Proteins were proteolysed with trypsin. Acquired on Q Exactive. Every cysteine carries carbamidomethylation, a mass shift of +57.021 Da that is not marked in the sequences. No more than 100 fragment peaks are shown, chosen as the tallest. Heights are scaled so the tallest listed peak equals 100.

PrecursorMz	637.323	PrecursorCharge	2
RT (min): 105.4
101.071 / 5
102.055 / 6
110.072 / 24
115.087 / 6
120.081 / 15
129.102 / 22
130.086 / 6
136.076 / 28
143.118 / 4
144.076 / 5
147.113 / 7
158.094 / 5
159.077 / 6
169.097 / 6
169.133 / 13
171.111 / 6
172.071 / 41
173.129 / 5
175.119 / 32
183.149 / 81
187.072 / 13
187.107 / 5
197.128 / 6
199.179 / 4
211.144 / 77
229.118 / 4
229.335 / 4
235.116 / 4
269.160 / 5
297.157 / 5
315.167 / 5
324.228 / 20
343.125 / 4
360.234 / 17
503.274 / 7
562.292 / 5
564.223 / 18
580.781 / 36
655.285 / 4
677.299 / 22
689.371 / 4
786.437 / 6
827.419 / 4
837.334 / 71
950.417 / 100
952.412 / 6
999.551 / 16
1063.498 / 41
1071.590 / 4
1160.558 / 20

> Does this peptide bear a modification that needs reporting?
No, there is none to report.

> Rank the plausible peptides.
IPIICICNDR (prob. 99%)

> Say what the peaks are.
- y1, 175.119
- y4, 564.223
- y5, 677.299
- y6, 837.334
- y7, 950.417
- y8, 1063.498
- y9, 1160.558
- y9^2, 580.781
- b2, 211.144
- b3, 324.228
- y1-NH3, 158.094
- a2, 183.149

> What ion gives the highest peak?
m/z 950.417 is identified as y7, representing the last 7 residues (ICICNDR), charge 1+.

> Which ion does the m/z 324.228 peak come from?
Peak m/z 324.228 -> b3: the first 3 residues (IPI), charge 1+.